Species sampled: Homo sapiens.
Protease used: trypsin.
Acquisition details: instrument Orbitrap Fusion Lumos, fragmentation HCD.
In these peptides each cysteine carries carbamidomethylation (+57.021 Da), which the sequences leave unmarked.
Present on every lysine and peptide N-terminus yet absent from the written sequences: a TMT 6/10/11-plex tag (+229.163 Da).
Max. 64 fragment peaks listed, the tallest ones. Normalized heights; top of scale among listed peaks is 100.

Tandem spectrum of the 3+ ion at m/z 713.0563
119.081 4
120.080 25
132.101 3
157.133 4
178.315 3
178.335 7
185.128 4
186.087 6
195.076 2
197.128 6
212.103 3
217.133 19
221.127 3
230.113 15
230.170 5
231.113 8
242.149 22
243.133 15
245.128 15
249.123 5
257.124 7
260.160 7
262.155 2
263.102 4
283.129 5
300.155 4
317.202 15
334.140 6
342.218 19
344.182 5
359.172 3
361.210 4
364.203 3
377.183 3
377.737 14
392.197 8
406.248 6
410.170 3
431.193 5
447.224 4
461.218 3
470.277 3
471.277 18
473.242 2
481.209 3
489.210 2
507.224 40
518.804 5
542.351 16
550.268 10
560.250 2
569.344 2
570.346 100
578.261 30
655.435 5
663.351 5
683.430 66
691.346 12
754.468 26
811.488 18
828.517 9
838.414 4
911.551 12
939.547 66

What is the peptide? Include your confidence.
SPGVLAGQPFFDAIFTQL
Certainty: 99%

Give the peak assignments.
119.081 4 ?
120.080 25 immonium F
132.101 3 y(1)
157.133 4 internal-LA-CO
178.315 3 ?
178.335 7 ?
185.128 4 internal-LA
186.087 6 internal-GQ
195.076 2 ?
197.128 6 ?
212.103 3 internal-TQ-H2O
217.133 19 internal-PF-CO
221.127 3 internal-FT-CO
230.113 15 internal-TQ
230.170 5 intact tag
231.113 8 internal-FT-H2O
242.149 22 y(2)-H2O
243.133 15 y(2)-NH3
245.128 15 internal-PF
249.123 5 internal-FT
257.124 7 internal-AGQ
260.160 7 y(2)
262.155 2 ?
263.102 4 internal-FD
283.129 5 ?
300.155 4 internal-DAI
317.202 15 b(1)
334.140 6 internal-FDA
342.218 19 ?
344.182 5 y(3)-NH3
359.172 3 internal-FTQ-H2O
361.210 4 y(3)
364.203 3 ?
377.183 3 internal-FTQ
377.737 14 ?
392.197 8 internal-PFF
406.248 6 ?
410.170 3 internal-FFD
431.193 5 ?
447.224 4 internal-FDAI
461.218 3 ?
470.277 3 ?
471.277 18 b(3)
473.242 2 ?
481.209 3 internal-FFDA
489.210 2 ?
507.224 40 internal-PFFD
518.804 5 ?
542.351 16 a(4)
550.268 10 ?
560.250 2 ?
569.344 2 ?
570.346 100 b(4)
578.261 30 internal-PFFDA
655.435 5 a(5)
663.351 5 ?
683.430 66 b(5)
691.346 12 internal-PFFDAI
754.468 26 b(6)
811.488 18 b(7)
828.517 9 ?
838.414 4 ?
911.551 12 a(8)
939.547 66 b(8)

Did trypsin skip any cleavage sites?
Count: 0.

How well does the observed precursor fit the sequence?
Theoretical m/z = 713.0559, thus error = +0.6 ppm.